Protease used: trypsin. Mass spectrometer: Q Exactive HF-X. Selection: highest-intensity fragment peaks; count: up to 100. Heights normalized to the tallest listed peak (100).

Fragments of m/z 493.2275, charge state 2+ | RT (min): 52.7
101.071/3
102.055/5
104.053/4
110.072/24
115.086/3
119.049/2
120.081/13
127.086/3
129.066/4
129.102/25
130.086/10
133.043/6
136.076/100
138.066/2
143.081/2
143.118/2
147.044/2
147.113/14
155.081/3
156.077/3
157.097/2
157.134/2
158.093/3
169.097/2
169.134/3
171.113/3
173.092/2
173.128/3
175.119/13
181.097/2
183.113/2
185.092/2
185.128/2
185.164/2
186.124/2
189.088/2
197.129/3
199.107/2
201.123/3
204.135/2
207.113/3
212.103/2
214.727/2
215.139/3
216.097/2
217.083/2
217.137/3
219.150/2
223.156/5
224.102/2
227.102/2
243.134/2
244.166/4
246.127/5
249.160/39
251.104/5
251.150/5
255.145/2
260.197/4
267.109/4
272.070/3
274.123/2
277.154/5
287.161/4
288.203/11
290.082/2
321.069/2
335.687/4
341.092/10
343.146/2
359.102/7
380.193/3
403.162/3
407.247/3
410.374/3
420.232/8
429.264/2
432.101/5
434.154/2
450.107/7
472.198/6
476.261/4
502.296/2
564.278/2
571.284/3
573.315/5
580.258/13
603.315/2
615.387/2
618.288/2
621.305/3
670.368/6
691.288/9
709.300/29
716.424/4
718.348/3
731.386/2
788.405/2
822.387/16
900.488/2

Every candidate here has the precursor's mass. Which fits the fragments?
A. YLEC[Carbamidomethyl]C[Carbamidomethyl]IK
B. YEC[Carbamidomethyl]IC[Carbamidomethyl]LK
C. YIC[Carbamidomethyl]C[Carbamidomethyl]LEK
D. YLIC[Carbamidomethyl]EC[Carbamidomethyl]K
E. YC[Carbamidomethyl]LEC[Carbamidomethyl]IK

YLEC[Carbamidomethyl]C[Carbamidomethyl]IK (A). Matching the b and y ions to the spectrum gives 7 for A, 4 for B, 4 for C, 4 for D and 4 for E.

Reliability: 0.98
Annotated peaks: y1 +K (147.113), y2 +I (260.197), y3 +C[Carbamidomethyl] (420.232), y4 +C[Carbamidomethyl] (580.258), y5 +E (709.300), y6 +L (822.387), b2 +YL (277.154), y1-H2O (129.102), y1-NH3 (130.086), y5-H2O (691.288), a2 (249.160), internal LE-CO (215.139), internal LE (243.134), internal C[Carbamidomethyl]I-CO (246.127), internal EC[Carbamidomethyl]-H2O (272.070), internal C[Carbamidomethyl]I (274.123), internal EC[Carbamidomethyl] (290.082), internal C[Carbamidomethyl]C[Carbamidomethyl] (321.069), internal LEC[Carbamidomethyl] (403.162), internal C[Carbamidomethyl]C[Carbamidomethyl]I (434.154), imm E (102.055), imm C(cam) (133.043), imm Y (136.076)